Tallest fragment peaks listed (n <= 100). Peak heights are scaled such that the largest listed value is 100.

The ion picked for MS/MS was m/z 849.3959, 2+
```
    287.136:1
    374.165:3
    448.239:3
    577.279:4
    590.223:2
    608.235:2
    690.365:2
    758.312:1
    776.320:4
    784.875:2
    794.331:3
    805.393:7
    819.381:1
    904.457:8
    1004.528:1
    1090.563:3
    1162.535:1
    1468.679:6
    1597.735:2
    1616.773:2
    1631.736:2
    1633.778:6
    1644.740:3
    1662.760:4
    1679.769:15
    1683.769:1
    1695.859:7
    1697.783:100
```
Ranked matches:
* TQGSSM(+15.99)SVVDLESDVK, confident
Calculated mass: 1696.7825 Da; Precursor mass error: -3.1 ppm; Bond coverage: 9 of 15; Protein match: DNA topoisomerase 2-alpha (Top2a, Q01320); Organism: Mus musculus; Residues the ladder does not order: T1-Q2, S5-M6, S7-V8, S13-K16
Annotated peaks: 287.136: b3+ | 374.165: b4+ | 448.239: y4+ | 577.279: y5+ | 590.223: b6-H2O+ | 608.235: b6+ | 690.365: y6+ | 776.320: b8-H2O+ | 794.331: b8+ | 805.393: y7+ | 904.457: y8+ | 1090.563: y10+ | 1468.679: y14+ | 1697.783: precursor+

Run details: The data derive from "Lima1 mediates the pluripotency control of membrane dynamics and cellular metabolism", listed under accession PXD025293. Source organism: Mus musculus. The sample: treatment: proximity-dependent biotinylation of Lima1 interactors; extract: anti-biotin antibody enrichment of biotinylated peptides. Cleaved with trypsin. The data come from timsTOF Pro. Note that fragments of known charge are reported as if singly charged.